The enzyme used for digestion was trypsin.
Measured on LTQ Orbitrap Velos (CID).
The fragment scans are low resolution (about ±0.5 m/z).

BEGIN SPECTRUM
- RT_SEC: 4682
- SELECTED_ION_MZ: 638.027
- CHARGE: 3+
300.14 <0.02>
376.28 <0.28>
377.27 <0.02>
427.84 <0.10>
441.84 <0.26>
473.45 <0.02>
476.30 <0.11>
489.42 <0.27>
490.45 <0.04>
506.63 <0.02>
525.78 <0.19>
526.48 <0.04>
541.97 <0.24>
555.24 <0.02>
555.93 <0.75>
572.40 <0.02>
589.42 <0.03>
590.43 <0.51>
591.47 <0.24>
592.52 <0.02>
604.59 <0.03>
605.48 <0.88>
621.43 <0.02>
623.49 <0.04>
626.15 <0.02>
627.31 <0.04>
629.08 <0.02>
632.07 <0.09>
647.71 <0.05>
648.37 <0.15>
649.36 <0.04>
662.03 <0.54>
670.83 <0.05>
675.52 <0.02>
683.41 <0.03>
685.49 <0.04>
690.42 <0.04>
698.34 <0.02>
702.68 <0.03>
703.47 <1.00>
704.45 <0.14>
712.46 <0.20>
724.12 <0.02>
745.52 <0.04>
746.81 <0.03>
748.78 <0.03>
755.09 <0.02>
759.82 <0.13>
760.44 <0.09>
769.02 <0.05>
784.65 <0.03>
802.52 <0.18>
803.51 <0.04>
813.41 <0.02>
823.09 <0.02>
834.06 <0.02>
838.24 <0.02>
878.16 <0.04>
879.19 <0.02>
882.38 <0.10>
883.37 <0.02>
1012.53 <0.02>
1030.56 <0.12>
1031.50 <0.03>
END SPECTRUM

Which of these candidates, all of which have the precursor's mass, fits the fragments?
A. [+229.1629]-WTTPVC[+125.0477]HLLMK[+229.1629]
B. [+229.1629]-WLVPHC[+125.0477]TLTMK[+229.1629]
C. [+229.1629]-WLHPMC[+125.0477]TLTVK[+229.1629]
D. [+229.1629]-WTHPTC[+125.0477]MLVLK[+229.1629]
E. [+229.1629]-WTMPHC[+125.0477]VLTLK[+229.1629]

Candidate E: [+229.1629]-WTMPHC[+125.0477]VLTLK[+229.1629].

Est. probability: 99%
Fragment assignments:
376.28	y(1)
377.27	y(1) isotope
441.84	b(5)^2
489.42	y(2)
490.45	y(2) isotope
555.93	b(6)^2
590.43	y(3)
591.47	y(3) isotope
605.48	b(7)^2
632.07	precursor-H2O^3
648.37	b(3)
649.36	b(3) isotope
662.03	b(8)^2
685.49	y(4)-H2O
703.47	y(4)
704.45	y(4) isotope
712.46	b(9)^2
745.52	b(4)
759.82	b(10)-H2O^2
769.02	b(10)^2
802.52	y(5)
803.51	y(5) isotope
882.38	b(5)
883.37	b(5) isotope
1030.56	y(6)
1031.50	y(6) isotope